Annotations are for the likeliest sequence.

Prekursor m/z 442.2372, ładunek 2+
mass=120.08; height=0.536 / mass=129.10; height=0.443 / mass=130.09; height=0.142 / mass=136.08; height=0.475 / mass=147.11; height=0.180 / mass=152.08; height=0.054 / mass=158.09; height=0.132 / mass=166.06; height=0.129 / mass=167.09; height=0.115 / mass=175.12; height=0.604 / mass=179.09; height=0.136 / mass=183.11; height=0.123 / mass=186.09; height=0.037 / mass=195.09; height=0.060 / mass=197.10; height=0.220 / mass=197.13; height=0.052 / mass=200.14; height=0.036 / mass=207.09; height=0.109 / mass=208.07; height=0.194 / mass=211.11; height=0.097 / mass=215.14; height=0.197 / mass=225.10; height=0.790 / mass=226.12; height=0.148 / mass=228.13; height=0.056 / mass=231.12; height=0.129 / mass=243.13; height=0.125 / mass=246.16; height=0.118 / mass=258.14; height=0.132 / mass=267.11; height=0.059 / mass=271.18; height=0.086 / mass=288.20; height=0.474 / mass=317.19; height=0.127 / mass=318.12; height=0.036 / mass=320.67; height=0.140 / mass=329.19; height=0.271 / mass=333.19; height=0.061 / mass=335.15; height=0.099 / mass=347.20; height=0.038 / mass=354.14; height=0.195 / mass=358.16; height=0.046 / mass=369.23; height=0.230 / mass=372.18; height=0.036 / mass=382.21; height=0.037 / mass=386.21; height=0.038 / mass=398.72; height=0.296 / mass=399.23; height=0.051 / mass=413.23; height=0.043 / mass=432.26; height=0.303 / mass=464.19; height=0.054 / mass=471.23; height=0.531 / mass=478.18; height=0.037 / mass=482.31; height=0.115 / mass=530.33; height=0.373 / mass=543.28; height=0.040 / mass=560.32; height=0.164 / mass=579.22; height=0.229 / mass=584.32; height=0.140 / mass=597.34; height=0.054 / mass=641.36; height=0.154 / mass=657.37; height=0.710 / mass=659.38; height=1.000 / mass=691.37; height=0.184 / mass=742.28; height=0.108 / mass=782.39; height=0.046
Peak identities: 158.09 = y1-NH3; 175.12 = y1; 197.10 = a2; 207.09 = b2-H2O; 225.10 = b2; 271.18 = y2-NH3; 288.20 = y2; 354.14 = b3; 372.18 = internal-ELE; 398.72 = y6(2+); 399.23 = y3-H2O; 530.33 = y4; 641.36 = y5-H2O; 659.38 = y5
Top hit: SHELEIR [confident, 98%]
Modified residues: none | Chemical formula: C37H62N12O13 | Theoretical neutral mass: 882.4559 Da | Mass error: +4.4 ppm | Share of listed intensity explained: 37% | Bonds covered: 5 of 6 | Order not fixed by the main ion series: L4-E5

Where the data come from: Source organism: Arabidopsis thaliana. Experimental condition: strain: Col-0; genotype: wild type; material: seedlings (cotyledons); treatment: none (no lincomycin); time: 6 days after sowing; extract: soluble protein fraction. enzyme=trypsin. Which instrument? Q Exactive.